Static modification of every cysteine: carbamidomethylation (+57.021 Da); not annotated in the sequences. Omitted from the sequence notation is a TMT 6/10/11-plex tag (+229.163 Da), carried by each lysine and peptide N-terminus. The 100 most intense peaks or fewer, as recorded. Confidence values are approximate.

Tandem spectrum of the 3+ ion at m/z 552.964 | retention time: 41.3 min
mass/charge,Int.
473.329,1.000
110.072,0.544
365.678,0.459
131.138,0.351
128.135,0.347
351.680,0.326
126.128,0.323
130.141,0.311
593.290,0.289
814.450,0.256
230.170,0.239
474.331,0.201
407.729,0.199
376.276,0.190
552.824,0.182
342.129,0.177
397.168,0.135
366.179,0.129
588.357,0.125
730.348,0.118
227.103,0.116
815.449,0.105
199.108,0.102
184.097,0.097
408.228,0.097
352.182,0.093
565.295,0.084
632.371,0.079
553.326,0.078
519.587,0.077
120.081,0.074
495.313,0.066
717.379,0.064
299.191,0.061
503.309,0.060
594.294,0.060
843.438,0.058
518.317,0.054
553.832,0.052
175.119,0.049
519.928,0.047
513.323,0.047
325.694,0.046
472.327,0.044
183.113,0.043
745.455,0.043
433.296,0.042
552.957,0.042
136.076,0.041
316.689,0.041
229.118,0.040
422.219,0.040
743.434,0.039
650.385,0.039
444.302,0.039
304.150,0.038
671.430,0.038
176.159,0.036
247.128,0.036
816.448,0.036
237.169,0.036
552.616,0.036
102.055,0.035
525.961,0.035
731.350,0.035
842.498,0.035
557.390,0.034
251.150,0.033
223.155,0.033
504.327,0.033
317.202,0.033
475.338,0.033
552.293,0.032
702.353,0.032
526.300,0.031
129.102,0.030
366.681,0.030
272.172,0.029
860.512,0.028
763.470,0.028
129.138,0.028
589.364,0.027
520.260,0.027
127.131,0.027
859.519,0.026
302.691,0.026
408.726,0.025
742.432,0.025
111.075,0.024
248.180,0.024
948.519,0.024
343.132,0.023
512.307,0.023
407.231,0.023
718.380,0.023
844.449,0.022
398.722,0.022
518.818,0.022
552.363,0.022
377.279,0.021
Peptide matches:
1. S[Phospho]PVHLPEDPK [almost certain]
Mods: phosphorylation on S1
Chemical formula: C66[13C]8H120N15[15N]2O23P
Share of listed intensity explained: 73%
Cleavages seen: 7 of 9
Observed mass: 1655.870 Da
Cleavage: one end was not made by the enzyme
What each peak is:
102.055: E immonium
110.072: H immonium
111.075: H immonium iso1
126.128: reporter ion
127.131: reporter ion
128.135: reporter ion
129.138: reporter ion
130.141: reporter ion
131.138: reporter ion
199.108: int PE-CO
223.155: int HL-CO
227.103: int PE
230.170: cleaved tag
237.169: y_2++
251.150: int HL
316.689: b_4-H3PO4++
342.129: int PED
343.132: int PED iso1
365.678: b_4++
366.179: b_4++ iso1
366.681: b_4++ iso2
376.276: y_1
377.279: y_1 iso1
397.168: b_1
398.722: y_5-H2O++
407.729: y_5++
408.228: y_5++ iso1
408.726: y_5++ iso2
422.219: b_5++
473.329: y_2
474.331: y_2 iso1
475.338: y_2 iso2
495.313: b_3-H3PO4
565.295: a_3
588.357: y_3
589.364: y_3 iso1
593.290: b_3
594.294: b_3 iso1
632.371: b_4-H3PO4
702.353: a_4
730.348: b_4
731.350: b_4 iso1
745.455: b_5-H3PO4
814.450: y_5
815.449: y_5 iso1
816.448: y_5 iso2
843.438: b_5
844.449: b_5 iso1

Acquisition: In terms of species, the sample is from Mus musculus. Liver lysed in 8 M urea, reduced, alkylated and trypsin-digested. Peptides TMT-labelled and pooled, fractionated by high-pH reverse-phase HPLC into 12 fractions, IMAC phosphopeptide enrichment, then LC-MS/MS on a Q Exactive Plus. Recorded for this sample: material: liver; extract: phosphopeptides (IMAC enrichment). The proteins had been digested by trypsin. The spectra come from Q Exactive Plus, and fragmentation was by HCD.